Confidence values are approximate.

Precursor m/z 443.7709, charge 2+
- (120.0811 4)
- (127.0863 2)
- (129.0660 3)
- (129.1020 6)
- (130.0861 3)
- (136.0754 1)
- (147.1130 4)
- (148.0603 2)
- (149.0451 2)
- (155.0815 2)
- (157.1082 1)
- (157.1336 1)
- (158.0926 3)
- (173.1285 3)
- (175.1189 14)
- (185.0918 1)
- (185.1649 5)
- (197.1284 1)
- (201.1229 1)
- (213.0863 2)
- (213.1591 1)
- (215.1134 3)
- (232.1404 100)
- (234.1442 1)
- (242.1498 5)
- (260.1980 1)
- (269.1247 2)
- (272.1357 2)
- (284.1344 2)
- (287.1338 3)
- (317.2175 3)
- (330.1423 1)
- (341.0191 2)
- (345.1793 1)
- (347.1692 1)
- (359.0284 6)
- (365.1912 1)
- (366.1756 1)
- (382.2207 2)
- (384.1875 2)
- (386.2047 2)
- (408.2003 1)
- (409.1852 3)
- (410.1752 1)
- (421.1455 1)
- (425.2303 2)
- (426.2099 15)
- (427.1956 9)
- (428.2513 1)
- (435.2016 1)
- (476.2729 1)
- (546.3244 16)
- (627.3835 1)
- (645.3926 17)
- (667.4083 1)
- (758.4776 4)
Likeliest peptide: GAIVTQGLK
Confidence: 99%
Could also be: none in contention
Chemical formula: C39H71N11O12
Calculated mass: 885.5284 Da
Error: -1.3 ppm
Share of listed intensity explained: 26%
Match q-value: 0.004
Precursor neutral mass: 885.527 Da
Order taken from the database: G1-A2, T5-Q6
Fragment annotation:
- b2, 129.0660
- y1-H2O, 129.1020
- y1-NH3, 130.0861
- y1, 147.1130
- b3, 242.1498
- y2, 260.1980
- int(TQG-H2O), 269.1247
- int(TQG), 287.1338
- y3, 317.2175
- int(VTQG), 386.2047
- y4-NH3, 428.2513
- y5, 546.3244
- y6-H2O, 627.3835
- y6, 645.3926
- y7, 758.4776

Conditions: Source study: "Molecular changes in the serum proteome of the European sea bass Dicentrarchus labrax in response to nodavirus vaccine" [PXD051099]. The sample under study is from Dicentrarchus labrax. The study characterises the serum proteome of European sea bass by shotgun proteomics and compares serum from fish vaccinated against red-spotted grouper nervous necrosis nodavirus (RGNNV) with serum from unvaccinated fish. Conditions of this sample: material: blood serum. Protein digestion was performed with trypsin. Instrument of acquisition: Orbitrap Exploris 480.